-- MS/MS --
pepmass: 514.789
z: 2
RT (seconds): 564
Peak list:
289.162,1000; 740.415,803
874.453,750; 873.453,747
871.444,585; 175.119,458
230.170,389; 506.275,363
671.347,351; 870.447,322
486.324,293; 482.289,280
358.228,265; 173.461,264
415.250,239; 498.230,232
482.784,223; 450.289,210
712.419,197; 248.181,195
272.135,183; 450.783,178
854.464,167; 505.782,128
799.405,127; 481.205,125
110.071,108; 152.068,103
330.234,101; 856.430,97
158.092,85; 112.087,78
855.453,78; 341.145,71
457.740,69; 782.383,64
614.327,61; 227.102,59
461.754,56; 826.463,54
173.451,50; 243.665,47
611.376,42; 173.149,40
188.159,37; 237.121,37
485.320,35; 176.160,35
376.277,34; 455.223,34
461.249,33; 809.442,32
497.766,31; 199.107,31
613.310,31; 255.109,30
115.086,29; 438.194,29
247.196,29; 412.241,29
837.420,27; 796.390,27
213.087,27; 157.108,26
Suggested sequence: (+229.16)-QGVPENR, probability 0.90
Molecular formula: C40[13C]4H74N13[15N]O14 | Intensity explained: 52% | Bonds covered: 5 of 6 | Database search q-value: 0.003 | Source protein: Plasma membrane calcium-transporting ATPase 4 (ATP2B4, P23634) | Protein's organism: Homo sapiens
Peak annotations:
immonium R-NH3	112.087
y1-H2O	157.108
y1-NH3	158.092
y1	175.119
int. PE-CO	199.107
int. PE	227.102
whole tag	230.170
y2-NH3	272.135
y2	289.162
a1	330.234
int. PEN	341.145
b1	358.228
b2	415.250
a3	486.324
y4-NH3	498.230
parent-H2O++	505.782
parent-NH3++	506.275
b4	611.376
y5	614.327
y6	671.347
a5	712.419
b5	740.415
a6	826.463
b6	854.464

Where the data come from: Sample origin: Homo sapiens. The study asks why semen from a short ejaculatory abstinence gives better sperm quality and IVF outcomes. Normal men gave a semen sample after 3–7 days of abstinence and a second one after 1–3 hours, and sperm proteomes and protein lysine modifications were compared between the two abstinence periods. The sample: material: sperm from semen; clinical group: normal. The proteins were cleaved with trypsin. Spectra from Orbitrap Fusion, fragmentation method HCD.